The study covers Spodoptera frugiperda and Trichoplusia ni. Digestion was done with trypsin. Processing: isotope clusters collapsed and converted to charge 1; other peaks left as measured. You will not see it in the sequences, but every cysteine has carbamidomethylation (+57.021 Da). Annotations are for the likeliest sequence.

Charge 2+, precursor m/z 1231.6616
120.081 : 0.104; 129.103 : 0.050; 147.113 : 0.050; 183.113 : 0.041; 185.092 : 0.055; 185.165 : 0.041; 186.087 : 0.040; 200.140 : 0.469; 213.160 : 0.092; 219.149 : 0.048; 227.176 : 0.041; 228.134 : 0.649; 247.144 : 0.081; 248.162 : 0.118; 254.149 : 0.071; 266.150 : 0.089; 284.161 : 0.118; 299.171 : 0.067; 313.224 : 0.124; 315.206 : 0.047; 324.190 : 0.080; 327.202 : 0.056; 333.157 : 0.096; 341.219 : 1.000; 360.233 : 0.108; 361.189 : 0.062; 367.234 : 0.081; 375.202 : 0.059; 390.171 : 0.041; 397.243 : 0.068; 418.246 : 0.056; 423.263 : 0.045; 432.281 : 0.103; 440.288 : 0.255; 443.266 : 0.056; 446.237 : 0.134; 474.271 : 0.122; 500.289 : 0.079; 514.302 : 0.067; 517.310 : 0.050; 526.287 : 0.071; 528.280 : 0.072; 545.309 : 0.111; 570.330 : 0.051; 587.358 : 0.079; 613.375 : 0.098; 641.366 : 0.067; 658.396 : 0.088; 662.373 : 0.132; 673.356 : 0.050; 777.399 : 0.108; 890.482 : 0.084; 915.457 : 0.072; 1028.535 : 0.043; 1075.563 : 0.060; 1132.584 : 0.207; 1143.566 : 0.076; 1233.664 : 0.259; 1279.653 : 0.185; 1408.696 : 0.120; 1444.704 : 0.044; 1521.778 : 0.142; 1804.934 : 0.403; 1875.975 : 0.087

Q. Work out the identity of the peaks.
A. 147.11 (y1 +K) | 248.16 (y2 +T) | 432.28 (y4 +AI) | 662.37 (y6 +TE) | 777.40 (y7 +D) | 890.48 (y8 +I) | 1075.56 (y10 +GQ) | 1132.58 (y11 +G) | 1279.65 (y12 +F) | 1408.70 (y13 +E) | 1521.78 (y14 +L) | 1804.93 (y17 +PSV) | 1875.98 (y18 +A) | 228.13 (b2 +NL) | 341.22 (b3 +I) | 440.29 (b4 +V) | 587.36 (b5 +F) | 658.40 (b6 +A) | 129.10 (y1-H2O) | 324.19 (b3-NH3) | 423.26 (b4-NH3) | 570.33 (b5-NH3) | 641.37 (b6-NH3) | 200.14 (a2) | 313.22 (a3) | 185.09 (PS internal) | 185.17 (IV-CO internal) | 186.09 (GQ internal) | 213.16 (IV internal) | 219.15 (VF-CO internal) | 227.18 (LI internal) | 247.14 (VF internal) | 266.15 (PSV-H2O internal) | 284.16 (PSV internal) | 299.17 (GQI internal) | 397.24 (PSVL internal) | 526.29 (PSVLE internal) | 673.36 (PSVLEF internal) | 120.08 (immonium F)

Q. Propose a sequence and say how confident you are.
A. NLIVFAPSVLEFGGQIDTEAITK
Confidence: 0.99
Other contenders: n/a

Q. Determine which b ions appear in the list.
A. b2, b3, b4, b5 and b6.

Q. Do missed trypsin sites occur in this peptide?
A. Count: 0.